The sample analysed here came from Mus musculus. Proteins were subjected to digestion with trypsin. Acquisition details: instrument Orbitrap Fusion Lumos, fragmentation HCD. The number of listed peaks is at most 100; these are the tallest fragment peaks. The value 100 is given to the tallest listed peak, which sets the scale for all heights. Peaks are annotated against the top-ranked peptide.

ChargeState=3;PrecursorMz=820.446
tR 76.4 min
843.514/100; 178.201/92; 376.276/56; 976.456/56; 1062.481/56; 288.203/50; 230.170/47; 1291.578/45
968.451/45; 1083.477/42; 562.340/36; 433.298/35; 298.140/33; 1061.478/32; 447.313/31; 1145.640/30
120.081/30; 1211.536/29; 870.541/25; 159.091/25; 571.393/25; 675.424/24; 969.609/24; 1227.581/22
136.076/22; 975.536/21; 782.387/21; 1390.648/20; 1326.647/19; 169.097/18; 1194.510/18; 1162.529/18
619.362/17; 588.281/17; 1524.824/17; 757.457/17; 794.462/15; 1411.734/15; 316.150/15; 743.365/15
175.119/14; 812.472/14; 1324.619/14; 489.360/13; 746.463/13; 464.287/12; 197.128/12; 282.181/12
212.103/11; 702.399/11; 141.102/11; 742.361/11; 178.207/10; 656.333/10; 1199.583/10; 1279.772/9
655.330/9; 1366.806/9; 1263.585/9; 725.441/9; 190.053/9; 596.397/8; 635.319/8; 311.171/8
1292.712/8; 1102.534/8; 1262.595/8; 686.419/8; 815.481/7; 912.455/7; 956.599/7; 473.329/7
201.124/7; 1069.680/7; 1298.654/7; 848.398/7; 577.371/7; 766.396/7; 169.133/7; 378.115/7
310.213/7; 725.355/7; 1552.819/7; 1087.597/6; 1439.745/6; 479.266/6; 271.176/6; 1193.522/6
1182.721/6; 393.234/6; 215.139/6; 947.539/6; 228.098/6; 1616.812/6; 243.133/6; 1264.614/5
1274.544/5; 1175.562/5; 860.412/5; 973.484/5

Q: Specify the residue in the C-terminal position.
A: K, lysine.

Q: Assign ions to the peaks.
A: 136.076 is Imm-Y | 159.091 is Imm-W | 190.053 is b1 | 230.170 is cleaved tag | 282.181 is internal LPA | 376.276 is y1 | 433.298 is y2 | 562.340 is y3 | 588.281 is b4 | 675.424 is y4 | 743.365 is b11-H2O^2 | 746.463 is y5 | 843.514 is y6 | 848.398 is b6 | 912.455 is b7-CH4SO | 956.599 is y7 | 976.456 is b7 | 1069.680 is y8 | 1162.529 is b8 | 1227.581 is b9-CH4SO | 1263.585 is a9 | 1274.544 is b9-NH3 | 1279.772 is y10-H2O | 1291.578 is b9 | 1326.647 is b10-CH4SO | 1390.648 is b10 | 1552.819 is b12-CH4SO | 1616.812 is b12

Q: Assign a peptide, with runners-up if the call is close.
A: (ac)-M(ox)ELRPYQWEVILPALEGK(tmt)
Match probability: 99%

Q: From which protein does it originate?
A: ATP-dependent RNA helicase DHX58 (Dhx58, Q99J87), residues 1 to 18.

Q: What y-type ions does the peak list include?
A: y1, y2, y3, y4, y5, y6, y7 and y8.

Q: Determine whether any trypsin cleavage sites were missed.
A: It has none.

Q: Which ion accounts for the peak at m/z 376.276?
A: That's y1 at m/z 376.276, in other words the last residue (K), charge 1+.